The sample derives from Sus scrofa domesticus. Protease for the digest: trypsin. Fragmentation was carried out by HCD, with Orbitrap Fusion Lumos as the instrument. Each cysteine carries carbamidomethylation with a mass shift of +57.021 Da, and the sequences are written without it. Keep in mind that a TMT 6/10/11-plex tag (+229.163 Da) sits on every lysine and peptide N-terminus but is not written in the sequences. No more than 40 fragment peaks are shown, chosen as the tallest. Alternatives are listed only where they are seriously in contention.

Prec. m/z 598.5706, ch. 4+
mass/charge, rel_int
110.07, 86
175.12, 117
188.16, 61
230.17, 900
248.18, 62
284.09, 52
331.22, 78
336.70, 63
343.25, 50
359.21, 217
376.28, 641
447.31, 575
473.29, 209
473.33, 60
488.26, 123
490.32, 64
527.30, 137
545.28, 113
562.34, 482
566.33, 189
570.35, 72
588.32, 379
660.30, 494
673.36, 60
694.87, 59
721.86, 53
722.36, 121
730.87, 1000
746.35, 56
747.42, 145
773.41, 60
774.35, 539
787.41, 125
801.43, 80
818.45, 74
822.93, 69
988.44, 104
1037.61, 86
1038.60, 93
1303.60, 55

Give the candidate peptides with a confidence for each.
EEGDNVDKDLAGQDAK (confident, 99%)

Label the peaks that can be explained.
[(730.87, "b9^2"), (230.17, "whole tag"), (376.28, "y1"), (447.31, "y2"), (774.35, "b5"), (660.30, "b4"), (562.34, "y3"), (588.32, "internal DKD"), (359.21, "b1"), (473.29, "internal DK"), (747.42, "y5"), (787.41, "b10^2"), (488.26, "b2"), (722.36, "b9-NH3^2"), (545.28, "b3"), (988.44, "b7"), (801.43, "y6-NH3"), (331.22, "a1"), (818.45, "y6"), (822.93, "b11^2"), (336.70, "y4-H2O^2"), (746.35, "a5"), (721.86, "b9-H2O^2")]